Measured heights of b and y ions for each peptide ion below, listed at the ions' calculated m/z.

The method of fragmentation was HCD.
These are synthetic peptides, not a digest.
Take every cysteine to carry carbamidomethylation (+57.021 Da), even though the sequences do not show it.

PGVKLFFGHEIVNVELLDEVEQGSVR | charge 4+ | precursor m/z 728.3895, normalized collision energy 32
155.081	122	b2
175.119	476	y1
254.150	160	b3
274.187	119	y2
361.219	102	y3
418.241	441	y4
480.266	109	b13^3
546.299	426	y5
556.303	151	b15^3
556.798	82	b10^2
613.340	228	b11^2
622.828	87	y11^2
662.874	95	b12^2
675.342	829	y6
719.896	669	b13^2
769.430	409	b14^2
774.410	376	y7
833.951	999	b15^2
886.469	115	y23^3
890.493	501	b16^2
903.453	196	y8
1004.549	185	b18^2
1018.480	435	y9
1131.564	124	y10

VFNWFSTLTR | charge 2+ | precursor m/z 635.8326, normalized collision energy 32
175.119	103	y1
247.144	356	b2
276.167	70	y2
361.187	298	b3
389.251	50	y3
455.743	7	y7^2
490.298	118	y4
547.266	36	b4
577.330	680	y5
694.335	5	b5
724.399	999	y6
910.478	539	y7
1024.521	780	y8
1171.589	102	y9

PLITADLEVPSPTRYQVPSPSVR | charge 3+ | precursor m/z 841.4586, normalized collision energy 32
175.119	70	y1
211.144	897	b2
274.187	4	y2
321.682	5	y6^2
324.228	210	b3
425.276	86	b4
458.272	21	y4
496.313	37	b5
545.304	6	y5
611.340	113	b6
642.357	97	y6
693.878	33	y12^2
724.424	32	b7
737.394	27	y13^2
741.425	18	y7
785.920	735	y14^2
827.446	14	b15^2
835.455	448	y15^2
853.467	51	b8
869.484	14	y8
891.475	33	b16^2
899.976	370	y16^2
952.535	22	b9
956.518	488	y17^2
1014.031	473	y18^2
1032.547	18	y9
1049.550	430	y19^2
1100.074	999	y20^2
1156.616	631	y21^2
1213.158	126	y22^2
1570.834	5	y14

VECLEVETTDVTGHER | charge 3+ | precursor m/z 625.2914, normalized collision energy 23
175.119	17	y1
221.114	2	y3^2
229.118	471	b2
249.625	5	y4^2
300.148	16	y5^2
304.162	23	y2
349.683	21	y6^2
389.149	213	b3
407.196	13	y7^2
441.220	15	y3
457.720	31	y8^2
498.242	57	y4
502.233	68	b4
508.244	68	y9^2
572.765	153	y10^2
599.290	97	y5
622.299	295	y11^2
631.276	69	b5
686.821	402	y12^2
698.358	36	y6
730.344	43	b6
743.363	364	y13^2
785.856	3	b14^2
813.385	42	y7
823.378	999	y14^2
850.378	2	b15^2
859.387	10	b7
887.899	167	y15^2
914.433	31	y8
960.434	3	b8
1015.480	41	y9
1144.523	38	y10
1176.509	8	b10
1243.591	17	y11
1372.634	11	y12

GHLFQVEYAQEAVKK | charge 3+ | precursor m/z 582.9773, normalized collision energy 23
147.113	150	y1
195.088	912	b2
275.208	129	y2
287.682	12	y5^2
292.153	118	b5^2
308.172	405	b3
341.687	108	b6^2
351.711	69	y6^2
374.276	47	y3
387.229	145	y7^2
406.208	231	b7^2
445.313	115	y4
455.240	79	b4
468.761	328	y8^2
487.740	148	b8^2
523.259	102	b9^2
533.282	115	y9^2
574.356	199	y5
582.817	535	y10^2
587.288	40	b10^2
646.846	115	y11^2
651.809	72	b11^2
682.367	271	b6
687.328	52	b12^2
702.414	245	y6
720.380	581	y12^2
736.862	30	b13^2
773.452	284	y7
776.922	999	y13^2
811.410	301	b7
936.515	298	y8
974.473	86	b8
1045.510	42	b9
1065.557	113	y9
1164.626	38	y10
1373.648	13	b12
1472.717	16	b13

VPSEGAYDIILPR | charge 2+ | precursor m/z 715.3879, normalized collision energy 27
175.119	16	y1
197.128	116	b2
272.172	151	y2
284.160	45	b3
385.256	128	y3
413.203	75	b4
445.261	3	y7^2
470.225	19	b5
498.340	77	y4
509.290	5	y9^2
541.262	40	b6
573.811	5	y10^2
611.424	115	y5
617.327	15	y11^2
665.854	999	y12^2
704.325	18	b7
726.451	116	y6
819.352	35	b8
889.514	147	y7
932.436	17	b9
960.551	52	y8
1017.573	178	y9
1045.520	19	b10
1146.615	81	y10
1158.604	17	b11
1233.647	222	y11
1330.700	32	y12

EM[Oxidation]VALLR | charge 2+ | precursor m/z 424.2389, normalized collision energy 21
175.119	193	y1
277.085	169	b2
286.200	77	y5^2
288.203	658	y2
359.718	92	y6^2
376.154	47	b3
401.287	659	y3
447.191	13	b4
472.324	999	y4
560.275	10	b5
571.393	988	y5
718.428	18	y6

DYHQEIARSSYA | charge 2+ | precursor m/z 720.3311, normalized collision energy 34
253.118	94	y2
279.098	10	b2
340.150	7	y3
416.156	685	b3
427.182	13	y4
429.193	52	b7^2
507.244	48	b8^2
512.757	13	y9^2
544.215	157	b4
550.760	47	b9^2
581.286	649	y10^2
583.283	138	y5
594.276	67	b10^2
654.321	334	y6
662.818	41	y11^2
673.258	146	b5
675.807	11	b11^2
767.405	398	y7
786.342	48	b6
857.379	30	b7
896.447	782	y8
1013.480	12	b8
1024.506	999	y9
1161.565	110	y10
1187.544	17	b10

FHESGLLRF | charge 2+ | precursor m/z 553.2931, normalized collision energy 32
166.086	59	y1
285.135	635	b2
322.187	20	y2
414.177	153	b3
435.271	21	y3
470.754	82	b8^2
479.759	601	y8^2
501.209	16	b4
548.355	12	y4
605.377	82	y5
671.315	18	b6
692.409	440	y6
784.399	7	b7
821.452	999	y7
958.510	33	y8

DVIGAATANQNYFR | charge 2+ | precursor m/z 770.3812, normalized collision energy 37
175.119	326	y1
215.103	687	b2
322.187	203	y2
328.187	86	b3
385.208	168	b4
456.245	77	b5
485.251	109	y3
599.294	175	y4
727.352	148	y5
841.395	438	y6
912.432	543	y7
1013.480	733	y8
1084.517	669	y9
1155.554	296	y10
1212.576	999	y11
1325.660	118	y12